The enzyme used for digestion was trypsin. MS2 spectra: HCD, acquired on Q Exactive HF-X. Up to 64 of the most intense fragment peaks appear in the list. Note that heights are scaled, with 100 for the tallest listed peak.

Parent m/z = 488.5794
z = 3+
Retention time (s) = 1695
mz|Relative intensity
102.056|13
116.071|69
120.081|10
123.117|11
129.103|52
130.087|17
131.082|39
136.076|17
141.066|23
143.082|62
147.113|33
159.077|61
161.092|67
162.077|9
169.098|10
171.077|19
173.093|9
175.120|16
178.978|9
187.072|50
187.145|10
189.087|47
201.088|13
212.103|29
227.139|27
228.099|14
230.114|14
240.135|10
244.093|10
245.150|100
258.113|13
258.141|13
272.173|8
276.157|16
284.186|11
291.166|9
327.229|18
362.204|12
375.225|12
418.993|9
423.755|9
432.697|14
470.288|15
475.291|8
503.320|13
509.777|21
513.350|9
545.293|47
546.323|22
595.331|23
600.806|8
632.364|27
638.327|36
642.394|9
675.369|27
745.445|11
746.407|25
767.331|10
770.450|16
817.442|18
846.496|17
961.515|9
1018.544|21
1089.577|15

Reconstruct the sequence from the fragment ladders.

Charge 3+ and m/z 488.5794 put the neutral mass of the precursor at 1462.716 Da.

Series: y; read from: C-terminus; start: water plus a proton (19.018):
y1 147.113: +128.095 = K
y2 276.157: +129.044 = E
y3 375.225: +99.068 = V
y4 503.320: +128.095 = K
y5 632.364: +129.044 = E
y6 745.445: +113.081 = L/I
y7 846.496: +101.051 = T
y8 961.515: +115.019 = D
y9 1018.544: +57.029 = G
y10 1089.577: +71.033 = A
The gap from the last y ion to the whole peptide (MH+) is 374.15, which corresponds to a gap of unknown composition

Putting the steps together: <gap 374.15>AGDTLEKVEK. This is not a full sequence. Each L may be isoleucine.

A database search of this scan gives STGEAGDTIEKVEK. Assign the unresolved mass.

The gap of 374.15 is STGE, calculated 374.144.
Calculated mass 1462.715 Da; observed 1462.716 Da.

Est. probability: 0.99
What each peak is: 161.092 -> a2+, 129.103 -> y1-H2O+, 545.293 -> y10++, 189.087 -> b2+, 638.327 -> y12++, 147.113 -> y1+, 632.364 -> y5+, 1018.544 -> y9+, 509.777 -> y9++, 171.077 -> b2-H2O+, 130.087 -> y1-NH3+, 846.496 -> y7+, 276.157 -> y2+, 1089.577 -> y10+, 228.099 -> b3-H2O+, 503.320 -> y4+, 102.056 -> imm(E), 258.141 -> y2-H2O+, 375.225 -> y3+, 745.445 -> y6+, 244.093 -> int(AGD), 423.755 -> y7++, 961.515 -> y8+, 600.806 -> y11-H2O++
Apparently also in the isolation window: ASAAEALASGK/2 at m/z 488.26, with 159.077 -> b2+, 230.114 -> b3+, 291.166 -> y3+, 362.204 -> y4+, 475.291 -> y5+, 546.323 -> y6+, 675.369 -> y7+, 746.407 -> y8+, 817.442 -> y9+